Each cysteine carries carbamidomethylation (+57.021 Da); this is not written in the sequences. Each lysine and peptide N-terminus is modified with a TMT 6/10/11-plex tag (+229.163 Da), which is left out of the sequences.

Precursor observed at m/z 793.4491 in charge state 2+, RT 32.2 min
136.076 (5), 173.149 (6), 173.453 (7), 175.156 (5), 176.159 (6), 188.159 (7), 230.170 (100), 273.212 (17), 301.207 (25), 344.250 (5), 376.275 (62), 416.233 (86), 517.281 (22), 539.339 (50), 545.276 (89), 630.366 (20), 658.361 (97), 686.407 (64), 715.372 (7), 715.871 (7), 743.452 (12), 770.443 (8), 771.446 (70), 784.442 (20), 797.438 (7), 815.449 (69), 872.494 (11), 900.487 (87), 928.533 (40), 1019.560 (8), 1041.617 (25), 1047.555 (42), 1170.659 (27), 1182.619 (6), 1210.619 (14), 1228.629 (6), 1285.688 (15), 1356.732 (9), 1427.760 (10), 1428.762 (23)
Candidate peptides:
- ADELIEFYK - 99%
PTMs: only the fixed ones
Elemental formula: C69[13C]8H118N12[15N]2O21
Monoisotopic mass: 1584.8805 Da
Precursor mass error: +2.0 ppm
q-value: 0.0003
Precursor neutral mass: 1584.884 Da
Order taken from the database: none
Fragment assignments:
230.170,tag ion
658.361,b4
545.276,b3
900.487,b6
416.233,b2
771.446,b5
815.449,y4
686.407,y3
376.275,y1
539.339,y2
1047.555,b7
928.533,y5
1170.659,y7
301.207,b1
1041.617,y6
517.281,a3
784.442,precursor-H2O²⁺
630.366,a4
273.212,a1
1285.688,y8
1210.619,b8
743.452,a5
872.494,a6
1019.560,a7
797.438,y4-H2O
1182.619,a8
136.076,Y immonium

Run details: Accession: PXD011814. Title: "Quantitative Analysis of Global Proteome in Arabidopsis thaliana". Source species: Arabidopsis thaliana. Liquid nitrogen grinding, urea lysis, TCA precipitation, trypsin digestion, TMT 6-plex labelling, high pH RP-HPLC into 18 fractions, nanoLC-MS/MS on Q Exactive with EASY-nLC 1000. Sample details: material: seedling. Digest: trypsin. The fragmentation method was HCD, and the measurements were made on Q Exactive.